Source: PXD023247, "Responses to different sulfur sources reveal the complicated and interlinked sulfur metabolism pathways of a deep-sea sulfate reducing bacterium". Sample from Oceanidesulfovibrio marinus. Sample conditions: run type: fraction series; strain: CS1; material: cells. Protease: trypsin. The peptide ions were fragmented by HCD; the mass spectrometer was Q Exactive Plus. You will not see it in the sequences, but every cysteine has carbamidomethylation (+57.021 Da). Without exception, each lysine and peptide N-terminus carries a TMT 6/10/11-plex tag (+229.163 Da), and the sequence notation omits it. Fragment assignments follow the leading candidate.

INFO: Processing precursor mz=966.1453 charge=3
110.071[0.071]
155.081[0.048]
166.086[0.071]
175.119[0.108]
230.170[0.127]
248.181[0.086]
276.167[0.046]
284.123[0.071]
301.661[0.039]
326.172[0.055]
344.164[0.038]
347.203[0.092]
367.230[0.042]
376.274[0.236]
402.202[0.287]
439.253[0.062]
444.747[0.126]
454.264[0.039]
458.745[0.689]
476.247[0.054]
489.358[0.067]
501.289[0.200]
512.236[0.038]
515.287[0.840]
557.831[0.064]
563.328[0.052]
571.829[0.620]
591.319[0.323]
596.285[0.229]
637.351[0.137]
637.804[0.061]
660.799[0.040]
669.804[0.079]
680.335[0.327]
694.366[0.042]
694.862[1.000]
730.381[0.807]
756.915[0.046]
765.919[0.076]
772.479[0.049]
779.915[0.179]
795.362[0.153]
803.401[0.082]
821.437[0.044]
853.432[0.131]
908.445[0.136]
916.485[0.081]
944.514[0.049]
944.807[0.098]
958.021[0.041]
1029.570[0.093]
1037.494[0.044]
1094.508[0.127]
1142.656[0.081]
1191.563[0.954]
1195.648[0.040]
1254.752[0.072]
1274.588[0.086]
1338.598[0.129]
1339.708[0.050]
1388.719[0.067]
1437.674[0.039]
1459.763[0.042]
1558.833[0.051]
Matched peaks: 175.119 = y1, 276.167 = y2, 347.203 = y3, 476.247 = y4, 680.335 = y6, 795.362 = y7, 908.445 = y8, 1037.494 = y9, 1094.508 = y10, 1191.563 = y11, 596.285 = y11(2+), 1338.598 = y12, 669.804 = y12(2+), 1437.674 = y13, 367.230 = b1, 454.264 = b2, 591.319 = b3, 803.401 = b5, 402.202 = b5(2+), 916.485 = b6, 458.745 = b6(2+), 1029.570 = b7, 515.287 = b7(2+), 1142.656 = b8, 571.829 = b8(2+), 637.351 = b9(2+), 1388.719 = b10, 694.862 = b10(2+), 1459.763 = b11, 730.381 = b11(2+), 1558.833 = b12, 779.915 = b12(2+), 853.432 = b13(2+), 637.804 = y12-CH4SO(2+), 660.799 = y12-H2O(2+), 563.328 = a3, 944.807 = p-CH4SO(3+), 155.081 = PG internal, 284.123 = PGE internal, 326.172 = PDL internal, 344.164 = VM(+15.99)P internal, 439.253 = PDLI internal, 512.236 = PGEID internal, 110.071 = imm. H, 230.170 = whole tag
Call: HSHPDLILMDAVM(+15.99)PGEIDGFEATR
Estimated probability: 99%
Other candidates: nothing close
Modified residues: oxidation on M13 | Chemical formula: C123[13C]4H199N32[15N]O40S2 | Calculated monoisotopic mass: 2895.4098 Da | Mass error: +1.5 ppm | Bonds covered: 21 of 23 | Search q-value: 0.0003 | Source protein: Response regulator (DQK91_19400, A0A6P1ZAW0) | Residues: 43-66 | Species: Oceanidesulfovibrio marinus | Measured neutral mass: 2895.414 Da | Order taken from the database: P4-D5, G19-F20